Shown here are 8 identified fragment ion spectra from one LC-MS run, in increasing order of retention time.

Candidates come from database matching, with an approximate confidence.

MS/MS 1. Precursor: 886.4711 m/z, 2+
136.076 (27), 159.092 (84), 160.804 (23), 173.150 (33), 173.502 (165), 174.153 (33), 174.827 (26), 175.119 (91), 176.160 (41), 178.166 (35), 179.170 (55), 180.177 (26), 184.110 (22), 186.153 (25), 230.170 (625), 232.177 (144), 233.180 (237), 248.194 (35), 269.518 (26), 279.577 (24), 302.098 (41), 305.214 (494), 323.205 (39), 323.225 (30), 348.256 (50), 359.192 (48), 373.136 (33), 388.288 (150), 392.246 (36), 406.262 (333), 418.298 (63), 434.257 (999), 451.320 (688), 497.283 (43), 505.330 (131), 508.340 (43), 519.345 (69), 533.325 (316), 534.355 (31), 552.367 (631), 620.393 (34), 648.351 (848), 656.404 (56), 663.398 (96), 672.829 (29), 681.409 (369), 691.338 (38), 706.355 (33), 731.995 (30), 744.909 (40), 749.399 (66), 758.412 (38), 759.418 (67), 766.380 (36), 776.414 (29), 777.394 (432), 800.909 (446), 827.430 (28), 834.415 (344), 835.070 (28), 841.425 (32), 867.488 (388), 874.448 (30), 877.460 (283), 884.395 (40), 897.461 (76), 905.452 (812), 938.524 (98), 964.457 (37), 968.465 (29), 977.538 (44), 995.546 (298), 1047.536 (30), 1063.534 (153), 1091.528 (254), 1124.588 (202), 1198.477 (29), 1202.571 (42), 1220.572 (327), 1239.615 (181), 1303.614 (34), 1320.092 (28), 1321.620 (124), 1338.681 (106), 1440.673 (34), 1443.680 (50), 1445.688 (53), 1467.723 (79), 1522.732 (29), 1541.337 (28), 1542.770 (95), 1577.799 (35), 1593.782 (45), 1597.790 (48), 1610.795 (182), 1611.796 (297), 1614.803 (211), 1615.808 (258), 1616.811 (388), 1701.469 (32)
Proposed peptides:
1. [TMTpro]-EVDEGAWETK[TMTpro] | 99%
Labelled peaks:
- immonium W, 159.092
- int(DEG), 302.098
- cleaved tag, 305.214
- int(DEGA), 373.136
- a1, 406.262
- b1, 434.257
- y1, 451.320
- a2, 505.330
- b2, 533.325
- y2-H2O, 534.355
- y2, 552.367
- b3, 648.351
- y3-H2O, 663.398
- y3, 681.409
- a4, 749.399
- b4, 777.394
- b5, 834.415
- y4, 867.488
- precursor-H2O(2+), 877.460
- b6, 905.452
- y5, 938.524
- y6-H2O, 977.538
- y6, 995.546
- a7, 1063.534
- b7, 1091.528
- y7, 1124.588
- b8-H2O, 1202.571
- b8, 1220.572
- y8, 1239.615
- b9-H2O, 1303.614
- b9, 1321.620
- y9, 1338.681

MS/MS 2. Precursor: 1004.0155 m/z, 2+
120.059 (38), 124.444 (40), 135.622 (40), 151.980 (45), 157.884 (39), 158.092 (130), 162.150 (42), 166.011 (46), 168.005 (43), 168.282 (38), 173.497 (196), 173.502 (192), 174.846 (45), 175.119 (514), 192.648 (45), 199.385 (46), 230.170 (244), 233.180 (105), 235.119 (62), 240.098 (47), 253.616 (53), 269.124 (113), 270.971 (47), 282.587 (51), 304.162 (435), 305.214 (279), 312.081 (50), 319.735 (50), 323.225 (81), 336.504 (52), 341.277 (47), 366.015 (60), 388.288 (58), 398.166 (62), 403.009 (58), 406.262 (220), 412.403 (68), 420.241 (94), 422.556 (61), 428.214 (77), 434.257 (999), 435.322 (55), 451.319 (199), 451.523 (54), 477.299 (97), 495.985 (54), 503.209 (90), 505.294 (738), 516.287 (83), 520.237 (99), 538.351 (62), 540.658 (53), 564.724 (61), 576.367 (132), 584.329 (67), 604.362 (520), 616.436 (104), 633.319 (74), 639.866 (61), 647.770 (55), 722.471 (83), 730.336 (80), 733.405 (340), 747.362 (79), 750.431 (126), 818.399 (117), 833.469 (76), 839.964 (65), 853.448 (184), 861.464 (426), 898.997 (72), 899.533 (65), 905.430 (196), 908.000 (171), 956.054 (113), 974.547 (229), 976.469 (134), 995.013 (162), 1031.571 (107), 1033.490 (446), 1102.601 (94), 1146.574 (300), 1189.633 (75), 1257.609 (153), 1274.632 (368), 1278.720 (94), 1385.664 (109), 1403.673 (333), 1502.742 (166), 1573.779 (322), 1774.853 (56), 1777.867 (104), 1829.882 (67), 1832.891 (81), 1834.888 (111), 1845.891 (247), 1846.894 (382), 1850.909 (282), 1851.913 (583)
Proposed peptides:
1. [TMTpro]-EAVEQLGASANLSEER | 99%
Labelled peaks:
- y1-NH3, 158.092
- y1, 175.119
- y2, 304.162
- cleaved tag, 305.214
- a1, 406.262
- int(AVEQ), 428.214
- b1, 434.257
- a2, 477.299
- y4-NH3, 503.209
- b2, 505.294
- y4, 520.237
- a3, 576.367
- b3, 604.362
- y5, 633.319
- y6-NH3, 730.336
- b4, 733.405
- y6, 747.362
- y7, 818.399
- a5, 833.469
- b5, 861.464
- y8, 905.430
- b6, 974.547
- y9, 976.469
- precursor-H2O(2+), 995.013
- b7, 1031.571
- y10, 1033.490
- b8, 1102.601
- y11, 1146.574
- b9, 1189.633
- y12-NH3, 1257.609
- y12, 1274.632
- y13-H2O, 1385.664
- y13, 1403.673
- y14, 1502.742
- y15, 1573.779

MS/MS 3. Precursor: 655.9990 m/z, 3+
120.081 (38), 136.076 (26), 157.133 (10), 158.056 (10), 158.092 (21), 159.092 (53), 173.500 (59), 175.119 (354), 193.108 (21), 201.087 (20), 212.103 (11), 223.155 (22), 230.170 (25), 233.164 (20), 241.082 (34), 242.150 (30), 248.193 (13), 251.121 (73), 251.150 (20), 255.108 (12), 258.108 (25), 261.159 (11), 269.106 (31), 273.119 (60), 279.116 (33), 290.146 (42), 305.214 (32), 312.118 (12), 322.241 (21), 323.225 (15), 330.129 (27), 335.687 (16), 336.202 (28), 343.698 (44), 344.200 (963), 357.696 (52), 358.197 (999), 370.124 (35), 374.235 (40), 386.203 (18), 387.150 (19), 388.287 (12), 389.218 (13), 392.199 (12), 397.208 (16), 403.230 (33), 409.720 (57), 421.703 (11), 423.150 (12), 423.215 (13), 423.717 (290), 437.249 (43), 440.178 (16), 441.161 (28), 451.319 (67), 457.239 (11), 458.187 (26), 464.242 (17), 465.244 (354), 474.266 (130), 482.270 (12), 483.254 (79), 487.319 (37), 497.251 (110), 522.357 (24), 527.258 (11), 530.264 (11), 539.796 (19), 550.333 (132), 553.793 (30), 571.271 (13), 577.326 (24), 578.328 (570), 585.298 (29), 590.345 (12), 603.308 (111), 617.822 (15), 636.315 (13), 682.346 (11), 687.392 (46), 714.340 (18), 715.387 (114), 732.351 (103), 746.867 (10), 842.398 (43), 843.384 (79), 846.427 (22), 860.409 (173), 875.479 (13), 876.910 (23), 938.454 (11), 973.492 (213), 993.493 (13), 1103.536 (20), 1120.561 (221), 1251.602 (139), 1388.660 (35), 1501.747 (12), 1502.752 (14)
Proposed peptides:
1. [TMTpro]-C[Carbamidomethyl]LHMFLQEEAIDR | 99%
Labelled peaks:
- immonium F, 120.081
- y1-NH3, 158.092
- y1, 175.119
- int(EA), 201.087
- int(LH-CO), 223.155
- int(FL-CO), 233.164
- int(LQ), 242.150
- int(MF-CO), 251.121
- int(LH), 251.150
- int(QE), 258.108
- int(FL), 261.159
- int(HM), 269.106
- y2-NH3, 273.119
- int(MF), 279.116
- y2, 290.146
- cleaved tag, 305.214
- int(EEA-H2O), 312.118
- int(EEA), 330.129
- b3(2+), 358.197
- y3-NH3, 386.203
- int(QEE), 387.150
- int(FLQ), 389.218
- int(MFL), 392.199
- y3, 403.230
- y7-H2O(2+), 421.703
- b4(2+), 423.717
- a1, 437.249
- y4-NH3, 457.239
- int(QEEA), 458.187
- b1, 465.244
- y4, 474.266
- b5(2+), 497.251
- a2, 550.333
- b6(2+), 553.793
- b2, 578.328
- y5-H2O, 585.298
- y5, 603.308
- b7(2+), 617.822
- b8(2+), 682.346
- a3, 687.392
- y6-H2O, 714.340
- b3, 715.387
- y6, 732.351
- b9(2+), 746.867
- y7-H2O, 842.398
- y7-NH3, 843.384
- b4, 846.427
- y7, 860.409
- y8, 973.492
- b5, 993.493
- y9-NH3, 1103.536
- y9, 1120.561
- y10, 1251.602
- y11, 1388.660
- y12, 1501.747
- y12 13C, 1502.752

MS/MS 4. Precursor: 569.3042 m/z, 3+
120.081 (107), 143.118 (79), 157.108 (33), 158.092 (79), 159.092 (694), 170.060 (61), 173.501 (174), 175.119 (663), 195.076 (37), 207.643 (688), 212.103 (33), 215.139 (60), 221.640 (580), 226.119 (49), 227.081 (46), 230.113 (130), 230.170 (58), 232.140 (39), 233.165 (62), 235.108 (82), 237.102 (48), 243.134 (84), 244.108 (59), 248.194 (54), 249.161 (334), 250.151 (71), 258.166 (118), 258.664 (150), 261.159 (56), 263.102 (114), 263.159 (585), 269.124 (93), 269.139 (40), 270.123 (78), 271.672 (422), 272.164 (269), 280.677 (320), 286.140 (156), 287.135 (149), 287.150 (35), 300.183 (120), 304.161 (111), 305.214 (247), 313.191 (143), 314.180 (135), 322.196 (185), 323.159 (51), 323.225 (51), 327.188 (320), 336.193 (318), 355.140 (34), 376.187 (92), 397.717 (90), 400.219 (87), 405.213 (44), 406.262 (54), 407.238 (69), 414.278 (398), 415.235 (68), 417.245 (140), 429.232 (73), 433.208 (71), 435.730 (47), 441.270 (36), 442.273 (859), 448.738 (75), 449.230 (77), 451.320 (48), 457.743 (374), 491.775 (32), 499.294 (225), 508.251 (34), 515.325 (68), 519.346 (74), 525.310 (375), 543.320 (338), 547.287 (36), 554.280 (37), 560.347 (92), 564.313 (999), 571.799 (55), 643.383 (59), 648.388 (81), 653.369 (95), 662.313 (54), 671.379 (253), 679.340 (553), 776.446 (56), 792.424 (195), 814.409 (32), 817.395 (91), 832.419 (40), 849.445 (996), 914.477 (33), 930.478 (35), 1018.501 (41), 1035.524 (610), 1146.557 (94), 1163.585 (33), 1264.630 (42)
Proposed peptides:
1. [TMTpro]-HTQWGIDFLER | 99%
Labelled peaks:
- immonium F, 120.081
- y1-H2O, 157.108
- y1-NH3, 158.092
- immonium W, 159.092
- y1, 175.119
- int(TQ-H2O), 212.103
- int(LE-CO), 215.139
- b1(2+), 221.640
- int(TQ), 230.113
- int(FL-CO), 233.165
- int(DF-CO), 235.108
- int(LE), 243.134
- int(WG), 244.108
- int(FL), 261.159
- int(DF), 263.102
- b2-H2O(2+), 263.159
- b2(2+), 272.164
- int(GID), 286.140
- y2-NH3, 287.135
- y2, 304.161
- cleaved tag, 305.214
- b3-H2O(2+), 327.188
- b3(2+), 336.193
- int(IDF), 376.187
- y3-NH3, 400.219
- a1, 414.278
- y3, 417.245
- b4(2+), 429.232
- int(GIDF), 433.208
- b1, 442.273
- b5-H2O(2+), 448.738
- b5-NH3(2+), 449.230
- b5(2+), 457.743
- a2, 515.325
- b2-H2O, 525.310
- b2, 543.320
- y4-NH3, 547.287
- y4, 564.313
- b7(2+), 571.799
- a3, 643.383
- b3-H2O, 653.369
- y5-NH3, 662.313
- b3, 671.379
- y5, 679.340
- y6, 792.424
- y7-NH3, 832.419
- y7, 849.445
- b5, 914.477
- y8-NH3, 1018.501
- y8, 1035.524
- y9-NH3, 1146.557
- y9, 1163.585
- y10, 1264.630
Probable second peptide in the scan: [TMTpro]-TLEQITAHFEGR/3 at m/z 569.31, with y2 232.140, y4 508.251, b2 519.346, b3 648.388, b4 776.446, y7 817.395, y8 930.478

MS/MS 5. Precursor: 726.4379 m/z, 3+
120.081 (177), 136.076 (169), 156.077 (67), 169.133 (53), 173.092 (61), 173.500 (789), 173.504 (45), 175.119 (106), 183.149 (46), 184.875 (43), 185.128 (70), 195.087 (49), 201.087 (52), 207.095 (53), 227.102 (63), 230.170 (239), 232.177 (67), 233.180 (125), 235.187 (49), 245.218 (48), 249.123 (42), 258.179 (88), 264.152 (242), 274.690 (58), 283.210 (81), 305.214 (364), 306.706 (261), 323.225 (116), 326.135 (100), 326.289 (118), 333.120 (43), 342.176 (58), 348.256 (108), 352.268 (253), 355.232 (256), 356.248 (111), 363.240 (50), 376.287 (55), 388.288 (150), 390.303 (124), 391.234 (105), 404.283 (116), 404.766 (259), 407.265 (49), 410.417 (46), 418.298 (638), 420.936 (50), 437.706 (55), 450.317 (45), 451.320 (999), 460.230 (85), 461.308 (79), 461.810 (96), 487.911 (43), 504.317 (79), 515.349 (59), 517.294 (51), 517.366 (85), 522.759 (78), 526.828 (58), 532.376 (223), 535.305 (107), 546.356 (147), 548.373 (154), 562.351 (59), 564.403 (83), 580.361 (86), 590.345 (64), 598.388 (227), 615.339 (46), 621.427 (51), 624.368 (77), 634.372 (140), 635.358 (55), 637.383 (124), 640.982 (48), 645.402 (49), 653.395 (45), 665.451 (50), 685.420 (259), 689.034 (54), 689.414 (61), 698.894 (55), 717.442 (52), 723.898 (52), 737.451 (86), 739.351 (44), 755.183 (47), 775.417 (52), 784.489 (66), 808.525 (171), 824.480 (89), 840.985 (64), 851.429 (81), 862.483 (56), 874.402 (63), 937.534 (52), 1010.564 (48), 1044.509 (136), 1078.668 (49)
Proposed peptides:
1. [TMTpro]-IPPPVIMVQNVSFK[TMTpro] | 99%
Labelled peaks:
- immonium F, 120.081
- cleaved tag, 305.214
- int(VQN), 342.176
- a1, 390.303
- int(PPPV), 391.234
- int(PPVI), 407.265
- b1, 418.298
- y1, 451.320
- int(PPPVI), 504.317
- b2, 515.349
- y2, 598.388
- int(PPPVIM), 635.358
- y3, 685.420
- y4, 784.489
- b5, 808.525

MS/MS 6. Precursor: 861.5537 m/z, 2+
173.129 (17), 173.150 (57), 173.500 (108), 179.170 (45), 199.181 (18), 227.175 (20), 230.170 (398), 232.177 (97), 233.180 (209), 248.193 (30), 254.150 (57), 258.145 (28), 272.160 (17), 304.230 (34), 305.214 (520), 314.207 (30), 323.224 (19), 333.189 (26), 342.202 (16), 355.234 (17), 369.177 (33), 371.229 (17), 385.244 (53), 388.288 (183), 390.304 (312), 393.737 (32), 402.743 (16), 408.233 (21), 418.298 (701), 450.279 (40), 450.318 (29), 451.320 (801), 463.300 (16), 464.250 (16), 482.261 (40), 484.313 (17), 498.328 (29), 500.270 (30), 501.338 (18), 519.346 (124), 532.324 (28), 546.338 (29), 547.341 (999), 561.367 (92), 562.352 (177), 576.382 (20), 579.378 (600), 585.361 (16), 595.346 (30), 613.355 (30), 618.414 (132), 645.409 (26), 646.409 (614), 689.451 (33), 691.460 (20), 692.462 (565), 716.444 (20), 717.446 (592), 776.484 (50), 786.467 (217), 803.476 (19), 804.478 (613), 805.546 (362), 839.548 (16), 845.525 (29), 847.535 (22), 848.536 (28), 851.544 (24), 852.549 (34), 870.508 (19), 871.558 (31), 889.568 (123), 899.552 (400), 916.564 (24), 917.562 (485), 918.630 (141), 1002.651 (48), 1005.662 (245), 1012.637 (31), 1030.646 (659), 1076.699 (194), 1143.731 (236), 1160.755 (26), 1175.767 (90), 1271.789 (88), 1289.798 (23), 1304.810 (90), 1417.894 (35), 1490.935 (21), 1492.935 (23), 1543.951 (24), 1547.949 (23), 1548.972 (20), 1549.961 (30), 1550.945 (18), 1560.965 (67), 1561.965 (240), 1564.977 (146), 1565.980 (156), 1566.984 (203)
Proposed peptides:
1. [TMTpro]-LEVASLLLQK[TMTpro] | 99%
Labelled peaks:
- int(LL-CO), 199.181
- int(LL), 227.175
- int(ASL-H2O), 254.150
- int(VAS), 258.145
- int(ASL), 272.160
- cleaved tag, 305.214
- int(SLL), 314.207
- int(LLQ), 355.234
- int(VASL), 371.229
- int(ASLL), 385.244
- a1, 390.304
- b1, 418.298
- y1, 451.320
- a2, 519.346
- b2, 547.341
- y2-H2O, 561.367
- y2-NH3, 562.352
- y2, 579.378
- a3, 618.414
- b3, 646.409
- a4, 689.451
- y3, 692.462
- b4, 717.446
- a5, 776.484
- b5-H2O, 786.467
- b5, 804.478
- y4, 805.546
- precursor-H2O(2+), 852.549
- a6, 889.568
- b6-H2O, 899.552
- b6, 917.562
- y5, 918.630
- a7, 1002.651
- y6, 1005.662
- b7-H2O, 1012.637
- b7, 1030.646
- y7, 1076.699
- b8, 1143.731
- y8, 1175.767
- b9, 1271.789
- y9, 1304.810

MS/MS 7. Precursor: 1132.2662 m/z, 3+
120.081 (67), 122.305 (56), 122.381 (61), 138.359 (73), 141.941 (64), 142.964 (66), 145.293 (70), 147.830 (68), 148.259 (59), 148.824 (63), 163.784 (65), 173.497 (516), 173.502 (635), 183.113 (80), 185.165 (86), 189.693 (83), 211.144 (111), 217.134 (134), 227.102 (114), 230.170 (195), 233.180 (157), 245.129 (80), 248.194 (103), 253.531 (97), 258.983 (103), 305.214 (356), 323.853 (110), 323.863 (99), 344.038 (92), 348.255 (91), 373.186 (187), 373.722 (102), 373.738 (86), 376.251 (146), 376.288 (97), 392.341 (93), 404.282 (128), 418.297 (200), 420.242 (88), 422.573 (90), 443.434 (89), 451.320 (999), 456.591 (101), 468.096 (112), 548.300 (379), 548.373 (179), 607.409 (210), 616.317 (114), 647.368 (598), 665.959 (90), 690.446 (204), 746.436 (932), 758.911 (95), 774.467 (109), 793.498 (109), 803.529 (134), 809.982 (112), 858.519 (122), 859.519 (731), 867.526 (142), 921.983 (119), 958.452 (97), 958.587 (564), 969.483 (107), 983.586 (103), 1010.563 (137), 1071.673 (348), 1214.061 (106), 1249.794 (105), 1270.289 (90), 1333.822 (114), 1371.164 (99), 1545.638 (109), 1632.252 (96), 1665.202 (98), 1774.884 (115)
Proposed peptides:
1. [TMTpro]-AGDVVLVIPFQNPEEQDEGWLM[Oxidation]GVK[TMTpro] | 90%
Labelled peaks:
- immonium F, 120.081
- cleaved tag, 305.214
- a1, 348.255
- int(PFQ), 373.186
- b1, 376.251
- y1, 451.320
- b3, 548.300
- y3, 607.409
- b4, 647.368
- y4-CH4SO, 690.446
- b5, 746.436
- y5-CH4SO, 803.529
- b6, 859.519
- y5, 867.526
- b7, 958.587
- b8, 1071.673

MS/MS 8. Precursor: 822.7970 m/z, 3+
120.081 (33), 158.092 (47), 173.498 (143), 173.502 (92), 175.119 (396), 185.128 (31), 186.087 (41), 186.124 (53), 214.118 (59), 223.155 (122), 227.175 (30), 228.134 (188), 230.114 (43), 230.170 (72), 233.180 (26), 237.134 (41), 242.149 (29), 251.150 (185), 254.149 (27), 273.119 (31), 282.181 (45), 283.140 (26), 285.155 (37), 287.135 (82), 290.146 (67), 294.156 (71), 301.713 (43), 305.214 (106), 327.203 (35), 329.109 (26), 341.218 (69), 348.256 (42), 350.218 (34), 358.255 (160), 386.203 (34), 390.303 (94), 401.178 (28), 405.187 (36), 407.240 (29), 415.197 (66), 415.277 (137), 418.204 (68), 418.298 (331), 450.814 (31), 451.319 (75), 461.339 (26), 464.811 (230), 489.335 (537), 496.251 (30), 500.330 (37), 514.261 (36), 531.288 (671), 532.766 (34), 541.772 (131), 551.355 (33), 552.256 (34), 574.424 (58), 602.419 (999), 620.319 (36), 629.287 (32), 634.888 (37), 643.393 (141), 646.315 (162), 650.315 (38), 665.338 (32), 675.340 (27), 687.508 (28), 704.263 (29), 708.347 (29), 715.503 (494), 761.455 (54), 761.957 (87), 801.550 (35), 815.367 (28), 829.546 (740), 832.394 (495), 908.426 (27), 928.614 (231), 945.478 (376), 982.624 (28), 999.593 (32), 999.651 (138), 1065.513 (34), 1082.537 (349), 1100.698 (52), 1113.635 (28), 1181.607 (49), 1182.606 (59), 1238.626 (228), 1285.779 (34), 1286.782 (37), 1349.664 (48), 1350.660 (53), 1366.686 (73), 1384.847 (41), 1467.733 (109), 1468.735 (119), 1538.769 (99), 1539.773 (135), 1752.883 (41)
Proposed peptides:
1. [TMTpro]-LALLNVATQGVHLWDLQDR | 99%
Labelled peaks:
- y1-NH3, 158.092
- y1, 175.119
- int(AL), 185.128
- int(QG), 186.087
- int(NV-CO), 186.124
- int(NV), 214.118
- int(HL-CO), 223.155
- int(LL), 227.175
- int(LN), 228.134
- int(TQ), 230.114
- int(VH), 237.134
- int(LQ), 242.149
- int(HL), 251.150
- y2-NH3, 273.119
- int(NVA), 285.155
- int(TQG), 287.135
- y2, 290.146
- int(GVH), 294.156
- cleaved tag, 305.214
- int(LNV), 327.203
- int(LLN), 341.218
- int(VHL), 350.218
- int(NVAT), 386.203
- a1, 390.303
- y3-NH3, 401.178
- int(GVHL), 407.240
- int(LWD), 415.197
- y3, 418.204
- b1, 418.298
- a2, 461.339
- b2, 489.335
- y4-NH3, 514.261
- y4, 531.288
- y8-H2O(2+), 532.766
- y8(2+), 541.772
- int(HLWD), 552.256
- a3, 574.424
- b3, 602.419
- y5-NH3, 629.287
- y5, 646.315
- a4, 687.508
- b4, 715.503
- b12(2+), 761.455
- b12(2+) 13C, 761.957
- a5, 801.550
- y6-NH3, 815.367
- b5, 829.546
- y6, 832.394
- b6, 928.614
- y7, 945.478
- b7-NH3, 982.624
- b7, 999.651
- y8-NH3, 1065.513
- y8, 1082.537
- b8, 1100.698
- y9, 1181.607
- y9 13C, 1182.606
- y10, 1238.626
- b10, 1285.779
- b10 13C, 1286.782
- y11-NH3, 1349.664
- y11-NH3 13C, 1350.660
- y11, 1366.686
- b11, 1384.847
- y12, 1467.733
- y12 13C, 1468.735
- y13, 1538.769
- y13 13C, 1539.773

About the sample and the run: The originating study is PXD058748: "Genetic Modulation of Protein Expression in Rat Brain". Organism: Rattus norvegicus. Digestion of the proteins employed trypsin. Which instrument and fragmentation? Orbitrap Fusion and HCD.